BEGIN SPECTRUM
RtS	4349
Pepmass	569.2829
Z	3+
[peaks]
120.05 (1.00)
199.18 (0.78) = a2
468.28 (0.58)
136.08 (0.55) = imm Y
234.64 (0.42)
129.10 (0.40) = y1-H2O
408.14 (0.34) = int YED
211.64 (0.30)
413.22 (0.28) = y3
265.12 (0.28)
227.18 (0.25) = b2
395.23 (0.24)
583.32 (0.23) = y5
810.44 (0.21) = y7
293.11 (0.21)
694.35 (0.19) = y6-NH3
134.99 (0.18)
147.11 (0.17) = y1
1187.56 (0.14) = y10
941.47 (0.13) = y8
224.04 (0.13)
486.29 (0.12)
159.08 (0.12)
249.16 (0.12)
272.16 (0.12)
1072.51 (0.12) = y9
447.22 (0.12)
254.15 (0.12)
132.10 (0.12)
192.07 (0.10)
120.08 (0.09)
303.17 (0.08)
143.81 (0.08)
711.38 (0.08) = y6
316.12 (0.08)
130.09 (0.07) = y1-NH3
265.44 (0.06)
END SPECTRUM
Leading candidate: IIYEDMMVQGIHEK
Estimated confidence: very high
PTMs: none
Calculated mass: 1704.8215 Da
Error: +3.1 ppm
From protein: Quinone-interacting membrane-bound oxidoreductase (DFE_2058, A0A2Z6AZW6)
Protein positions: 368-381
Protein's organism: Desulfovibrio ferrophilus
Specificity: one end was not made by the enzyme
Order not shown by the fragments: Y3-E4, G10-I11, H12-E13

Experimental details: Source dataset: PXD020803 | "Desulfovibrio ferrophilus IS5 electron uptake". The biological source of the sample is Desulfovibrio ferrophilus. Recorded for this sample: strain: IS5; material: whole cells. Proteolytic enzyme: trypsin. The peptides were measured on Q Exactive HF.